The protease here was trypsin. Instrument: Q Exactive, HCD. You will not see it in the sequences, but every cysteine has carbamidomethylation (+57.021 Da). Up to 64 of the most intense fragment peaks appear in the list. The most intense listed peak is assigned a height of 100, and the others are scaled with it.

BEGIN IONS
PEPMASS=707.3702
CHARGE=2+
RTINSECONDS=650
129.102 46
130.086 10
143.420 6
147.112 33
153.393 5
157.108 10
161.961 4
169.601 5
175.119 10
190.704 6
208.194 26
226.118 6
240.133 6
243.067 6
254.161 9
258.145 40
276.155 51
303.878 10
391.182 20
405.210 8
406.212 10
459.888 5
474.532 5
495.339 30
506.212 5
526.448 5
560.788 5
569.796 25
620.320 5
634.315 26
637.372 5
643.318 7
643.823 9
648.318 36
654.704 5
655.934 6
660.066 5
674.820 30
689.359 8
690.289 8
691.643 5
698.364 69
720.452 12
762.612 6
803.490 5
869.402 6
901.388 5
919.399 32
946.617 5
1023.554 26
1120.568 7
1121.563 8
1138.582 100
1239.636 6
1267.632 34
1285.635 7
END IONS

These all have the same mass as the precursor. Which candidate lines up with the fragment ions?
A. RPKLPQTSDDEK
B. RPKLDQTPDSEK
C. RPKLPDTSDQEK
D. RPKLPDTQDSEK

Answer: A
Matched b and y ion counts: 13 for A, 9 for B, 9 for C and 9 for D.

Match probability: 99%
Explained peaks: 129.102 y1-H2O; 130.086 y1-NH3; 147.112 y1; 226.118 int PQ; 254.161 b2; 258.145 y2-H2O; 276.155 y2; 391.182 y3; 495.339 b4; 506.212 y4; 560.788 b10-H2O^2; 569.796 b10^2; 620.320 y11-H2O^2; 634.315 b11^2; 698.364 p-H2O^2; 720.452 b6; 803.490 b7-H2O; 901.388 y8-H2O; 919.399 y8; 1023.554 b9; 1120.568 b10-H2O; 1121.563 b10-NH3; 1138.582 b10; 1239.636 a11; 1267.632 b11